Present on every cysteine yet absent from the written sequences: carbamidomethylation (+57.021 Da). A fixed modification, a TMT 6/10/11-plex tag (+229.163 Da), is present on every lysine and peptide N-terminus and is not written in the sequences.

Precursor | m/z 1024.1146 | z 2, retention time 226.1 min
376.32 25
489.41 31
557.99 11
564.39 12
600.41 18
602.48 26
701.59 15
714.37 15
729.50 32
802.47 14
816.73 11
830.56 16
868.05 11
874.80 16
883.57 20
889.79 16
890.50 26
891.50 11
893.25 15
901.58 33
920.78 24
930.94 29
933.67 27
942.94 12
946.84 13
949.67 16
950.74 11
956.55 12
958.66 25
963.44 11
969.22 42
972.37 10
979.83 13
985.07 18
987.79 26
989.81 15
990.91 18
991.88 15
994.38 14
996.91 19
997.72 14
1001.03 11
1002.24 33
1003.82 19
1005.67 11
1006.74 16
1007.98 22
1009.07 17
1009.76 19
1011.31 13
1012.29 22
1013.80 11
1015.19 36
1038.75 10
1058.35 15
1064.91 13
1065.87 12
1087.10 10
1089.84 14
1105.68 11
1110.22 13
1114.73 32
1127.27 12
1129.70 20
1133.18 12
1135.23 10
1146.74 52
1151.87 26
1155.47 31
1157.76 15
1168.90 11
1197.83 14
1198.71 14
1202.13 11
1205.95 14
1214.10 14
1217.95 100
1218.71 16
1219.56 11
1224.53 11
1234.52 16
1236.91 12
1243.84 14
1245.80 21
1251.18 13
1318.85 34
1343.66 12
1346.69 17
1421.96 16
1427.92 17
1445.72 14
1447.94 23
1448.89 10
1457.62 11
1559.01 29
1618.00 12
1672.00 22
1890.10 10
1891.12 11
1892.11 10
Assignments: 376.32: y1, 489.41: y2, 602.48: y3, 701.59: y4, 933.67: y6, 1089.84: y8, 1146.74: y9, 1217.95: y10, 1318.85: y11, 1447.94: y12, 1618.00: y14, 600.41: b4, 729.50: b5, 830.56: b6, 901.58: b7, 958.66: b8, 1114.73: b10, 1245.80: b11, 1346.69: b12, 1559.01: b14, 1672.00: b15, 1129.70: y9-NH3, 883.57: b7-H2O, 1427.92: b13-H2O, 802.47: y5 or a6, 1015.19: precursor-H2O^2+, 1448.89: y12 isotope
Top candidate: SLGIETAGGVMTVLIK, 0.50 or SLGLETAGGVMTVLIK, 0.50
Leucine and isoleucine cannot be told apart here.
Neutral mass: 2046.215 Da

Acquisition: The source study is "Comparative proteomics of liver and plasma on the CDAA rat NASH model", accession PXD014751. The sample originates from Rattus norvegicus. Enzyme used for proteolysis: trypsin. Tandem mass spectra were obtained on Orbitrap Fusion Lumos by means of CID fragmentation. MS2 resolution: low (0.5 m/z tolerance).